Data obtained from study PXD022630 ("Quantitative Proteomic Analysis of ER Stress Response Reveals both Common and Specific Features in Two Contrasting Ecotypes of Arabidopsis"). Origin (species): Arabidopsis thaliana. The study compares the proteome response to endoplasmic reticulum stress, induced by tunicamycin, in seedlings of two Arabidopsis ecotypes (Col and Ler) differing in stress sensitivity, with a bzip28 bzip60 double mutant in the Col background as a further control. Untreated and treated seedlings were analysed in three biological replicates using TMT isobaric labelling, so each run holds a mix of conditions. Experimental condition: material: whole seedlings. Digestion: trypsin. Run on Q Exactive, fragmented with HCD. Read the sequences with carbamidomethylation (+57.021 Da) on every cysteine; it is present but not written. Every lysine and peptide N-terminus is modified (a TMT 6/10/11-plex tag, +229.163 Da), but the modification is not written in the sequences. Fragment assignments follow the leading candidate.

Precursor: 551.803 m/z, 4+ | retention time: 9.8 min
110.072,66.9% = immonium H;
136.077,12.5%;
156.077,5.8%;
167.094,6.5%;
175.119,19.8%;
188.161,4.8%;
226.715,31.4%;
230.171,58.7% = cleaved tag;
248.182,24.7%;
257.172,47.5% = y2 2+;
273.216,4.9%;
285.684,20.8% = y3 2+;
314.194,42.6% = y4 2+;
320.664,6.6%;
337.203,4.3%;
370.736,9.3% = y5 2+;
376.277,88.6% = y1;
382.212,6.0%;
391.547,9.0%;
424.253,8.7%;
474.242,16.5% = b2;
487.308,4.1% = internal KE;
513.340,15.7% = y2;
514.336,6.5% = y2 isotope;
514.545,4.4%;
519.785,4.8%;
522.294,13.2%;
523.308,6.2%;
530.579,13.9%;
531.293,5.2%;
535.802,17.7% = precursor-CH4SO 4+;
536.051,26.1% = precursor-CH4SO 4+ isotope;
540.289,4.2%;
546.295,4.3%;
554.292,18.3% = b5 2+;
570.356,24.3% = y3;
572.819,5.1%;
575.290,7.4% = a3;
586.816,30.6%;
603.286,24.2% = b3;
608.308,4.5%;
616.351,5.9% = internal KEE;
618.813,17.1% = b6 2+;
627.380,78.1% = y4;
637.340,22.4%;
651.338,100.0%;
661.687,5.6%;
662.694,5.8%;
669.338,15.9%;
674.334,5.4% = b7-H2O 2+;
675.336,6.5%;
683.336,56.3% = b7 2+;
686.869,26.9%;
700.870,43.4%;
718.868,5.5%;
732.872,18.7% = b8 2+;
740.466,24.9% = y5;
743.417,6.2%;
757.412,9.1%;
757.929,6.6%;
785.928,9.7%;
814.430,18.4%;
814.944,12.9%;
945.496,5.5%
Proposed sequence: EDEM(+15.99)KEEVIGGHK
Est. probability: 90%
Calculated monoisotopic mass: 2203.1763 Da; Matched intensity: 56%; Cleavages seen: 10 of 12; Order not shown by the fragments: E1-D2, M4-K5